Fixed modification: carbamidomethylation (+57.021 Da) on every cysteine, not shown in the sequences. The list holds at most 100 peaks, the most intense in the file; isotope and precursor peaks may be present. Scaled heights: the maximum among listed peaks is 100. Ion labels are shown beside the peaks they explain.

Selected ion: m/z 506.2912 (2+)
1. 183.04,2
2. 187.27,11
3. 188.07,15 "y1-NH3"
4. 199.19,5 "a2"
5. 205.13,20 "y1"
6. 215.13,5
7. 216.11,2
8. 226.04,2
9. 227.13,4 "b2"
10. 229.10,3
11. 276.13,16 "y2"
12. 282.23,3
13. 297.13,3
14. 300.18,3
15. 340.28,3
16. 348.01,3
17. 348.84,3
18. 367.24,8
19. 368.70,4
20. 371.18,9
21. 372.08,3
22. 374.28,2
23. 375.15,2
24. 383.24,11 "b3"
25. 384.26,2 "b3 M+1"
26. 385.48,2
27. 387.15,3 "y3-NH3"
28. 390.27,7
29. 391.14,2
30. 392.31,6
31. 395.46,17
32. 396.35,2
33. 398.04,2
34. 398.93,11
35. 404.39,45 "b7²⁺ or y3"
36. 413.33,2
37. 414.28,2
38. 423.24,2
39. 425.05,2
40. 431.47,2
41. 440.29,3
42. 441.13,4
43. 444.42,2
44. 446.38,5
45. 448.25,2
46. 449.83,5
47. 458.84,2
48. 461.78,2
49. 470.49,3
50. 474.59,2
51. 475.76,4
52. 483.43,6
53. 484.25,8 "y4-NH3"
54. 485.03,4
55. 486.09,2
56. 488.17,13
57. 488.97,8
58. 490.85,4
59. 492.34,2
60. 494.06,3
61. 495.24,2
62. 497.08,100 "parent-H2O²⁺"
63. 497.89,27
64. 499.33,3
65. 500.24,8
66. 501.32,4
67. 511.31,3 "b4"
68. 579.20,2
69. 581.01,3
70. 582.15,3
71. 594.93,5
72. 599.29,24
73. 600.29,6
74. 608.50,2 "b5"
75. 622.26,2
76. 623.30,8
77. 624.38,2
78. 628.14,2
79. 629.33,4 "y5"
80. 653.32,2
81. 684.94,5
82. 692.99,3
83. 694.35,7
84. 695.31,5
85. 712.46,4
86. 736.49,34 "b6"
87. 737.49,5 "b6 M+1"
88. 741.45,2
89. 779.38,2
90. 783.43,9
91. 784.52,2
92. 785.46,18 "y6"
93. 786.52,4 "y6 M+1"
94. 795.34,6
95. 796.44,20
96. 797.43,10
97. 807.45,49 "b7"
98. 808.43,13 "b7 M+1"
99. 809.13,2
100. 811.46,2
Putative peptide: LLRQPQAW, probability 99%
Modified residues: none
Matched intensity: 48%
Backbone bonds with an ion: 6 of 7
From protein: Phosphatidylcholine-sterol acyltransferase (LCAT, P04180)
Observed mass: 1010.568 Da
Order not fixed by the main ion series: none

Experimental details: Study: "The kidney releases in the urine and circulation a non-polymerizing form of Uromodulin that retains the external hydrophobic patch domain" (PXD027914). Source species: Homo sapiens. The study asks whether a non-polymerizing form of uromodulin that keeps the external hydrophobic patch (THP+EHP) exists in urine and serum. Uromodulin was immunoprecipitated from human urine (after removing polymerizing THP) or from serum and digested with trypsin or chymotrypsin to map its C terminus by LC-MS/MS with different fragmentation modes. Sample conditions: method: Orbitrap Fusion Lumos, chymotrypsin digest, CID. The digesting enzyme was chymotrypsin. The fragmentation method was CID. Low-resolution MS/MS; allow 0.5 m/z on fragment masses.